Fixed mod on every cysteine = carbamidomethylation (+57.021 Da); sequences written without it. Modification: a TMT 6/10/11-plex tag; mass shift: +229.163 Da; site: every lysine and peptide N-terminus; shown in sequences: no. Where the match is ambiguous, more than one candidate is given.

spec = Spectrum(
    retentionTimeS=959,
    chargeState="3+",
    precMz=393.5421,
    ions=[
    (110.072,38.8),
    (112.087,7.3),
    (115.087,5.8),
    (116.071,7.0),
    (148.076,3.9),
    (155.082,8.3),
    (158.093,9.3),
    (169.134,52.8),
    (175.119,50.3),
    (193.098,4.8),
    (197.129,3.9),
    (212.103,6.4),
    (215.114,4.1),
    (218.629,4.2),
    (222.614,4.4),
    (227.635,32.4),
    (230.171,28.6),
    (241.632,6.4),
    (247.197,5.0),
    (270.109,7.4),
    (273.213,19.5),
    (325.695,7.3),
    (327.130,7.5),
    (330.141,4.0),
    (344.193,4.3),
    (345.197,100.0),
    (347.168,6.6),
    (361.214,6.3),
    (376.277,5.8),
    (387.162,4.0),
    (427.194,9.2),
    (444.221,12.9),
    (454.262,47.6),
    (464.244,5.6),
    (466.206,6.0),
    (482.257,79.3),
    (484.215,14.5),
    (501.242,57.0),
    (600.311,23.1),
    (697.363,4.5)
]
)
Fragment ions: [(110.072, "imm(H)"), (112.087, "imm(R-NH3)"), (155.082, "internal-GP"), (158.093, "y1-NH3+"), (169.134, "internal-PV-CO"), (175.119, "y1+"), (197.129, "internal-PV"), (212.103, "internal-GPG"), (222.614, "y4++"), (230.171, "intact tag"), (241.632, "b2++"), (270.109, "internal-PGD"), (327.130, "internal-GPGD"), (330.141, "y3-NH3+"), (345.197, "b1+"), (347.168, "y3+"), (427.194, "y4-NH3+"), (444.221, "y4+"), (454.262, "a2+"), (464.244, "b2-H2O+"), (482.257, "b2+"), (484.215, "y5-NH3+"), (501.242, "y5+"), (600.311, "y6+"), (697.363, "y7+")]
Peptide: DHPVGPGDR
Chance of being right: 0.99
Theoretical neutral mass: 1177.6043 Da; Error: +0.2 ppm; Intensity explained: 83%; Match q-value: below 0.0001; Organism: Mus musculus; Observed mass: 1177.604 Da; Stretches of unproven order: G7-D8

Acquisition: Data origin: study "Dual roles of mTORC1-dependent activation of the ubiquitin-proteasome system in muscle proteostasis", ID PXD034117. Taxon: Mus musculus. The peptides come from proteins digested with trypsin. Spectra from Q Exactive HF.